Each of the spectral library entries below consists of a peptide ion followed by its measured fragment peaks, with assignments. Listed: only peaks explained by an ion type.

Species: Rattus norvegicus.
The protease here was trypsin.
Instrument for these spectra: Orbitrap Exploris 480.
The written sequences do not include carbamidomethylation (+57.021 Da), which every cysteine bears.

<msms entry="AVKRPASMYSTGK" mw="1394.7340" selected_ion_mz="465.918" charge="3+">
<mzs>1324.707 1225.635 555.279 392.214 305.183 204.134 171.113 147.113 143.118 141.102 136.076 129.102</mzs>
<intensities>4 21 4 5 4 9 6 30 26 6 28 100</intensities>
<ion>"y12" "y11" "y5" "y4" "y3" "y2" "b2" "y1" "a2" "b3-H2O++" "Imm-Y" "y1-H2O"</ion>
</msms>
ID confidence: near certain